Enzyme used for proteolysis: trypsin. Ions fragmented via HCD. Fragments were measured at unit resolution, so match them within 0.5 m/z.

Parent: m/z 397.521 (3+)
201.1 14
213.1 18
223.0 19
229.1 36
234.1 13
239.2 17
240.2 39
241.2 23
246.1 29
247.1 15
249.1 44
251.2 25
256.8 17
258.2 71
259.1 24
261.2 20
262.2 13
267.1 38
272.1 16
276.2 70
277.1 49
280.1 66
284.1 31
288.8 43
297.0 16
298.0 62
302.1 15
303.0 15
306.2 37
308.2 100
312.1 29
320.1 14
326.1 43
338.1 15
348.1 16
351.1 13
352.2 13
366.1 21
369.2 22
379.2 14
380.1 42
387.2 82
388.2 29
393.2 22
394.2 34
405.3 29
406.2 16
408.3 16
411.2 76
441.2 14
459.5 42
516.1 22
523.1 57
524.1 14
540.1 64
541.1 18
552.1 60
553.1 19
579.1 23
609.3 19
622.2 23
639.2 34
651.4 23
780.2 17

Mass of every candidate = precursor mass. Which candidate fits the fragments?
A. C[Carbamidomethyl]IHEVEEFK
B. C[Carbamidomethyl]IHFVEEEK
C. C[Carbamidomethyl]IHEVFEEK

C fits best.

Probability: 0.99
Labelled peaks: {"411.2": "b3", "276.2": "y2", "540.1": "b4", "552.1": "y4", "523.1": "b8++", "326.1": "y5++", "459.5": "y7++", "639.2": "b5", "405.3": "y3", "246.1": "a2", "651.4": "y5", "516.1": "y8++", "553.1": "y4 isotope", "541.1": "b4 isotope", "780.2": "y6", "320.1": "b5++"}